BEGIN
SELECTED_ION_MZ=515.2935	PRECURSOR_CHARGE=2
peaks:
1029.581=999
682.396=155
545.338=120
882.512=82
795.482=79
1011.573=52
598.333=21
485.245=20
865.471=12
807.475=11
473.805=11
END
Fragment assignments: 545.338 -> y4, 682.396 -> y5, 795.482 -> y6, 882.512 -> y7, 485.245 -> b4, 598.333 -> b5, 1029.581 -> parent
Best candidate: FSLHLK(+72.02)GR
Estimated probability: 0.90
PTMs: lactylation on K6
Calculated mass: 1028.5767 Da
Error: -4.1 ppm
Intensity explained: 94%
Cleavages seen: 5 of 7
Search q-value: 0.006
From protein: Citramalyl-CoA lyase, mitochondrial (Clybl, Q8R4N0)
Position in protein: 149-156
Precursor neutral mass: 1028.572 Da

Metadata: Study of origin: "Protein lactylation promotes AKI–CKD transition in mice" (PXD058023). Taxonomy: Mus musculus. Digestion enzyme: trypsin. Acquisition instrument: timsTOF Pro. Fragment m/z values are singly charged equivalents where a charge could be assigned, and as recorded otherwise.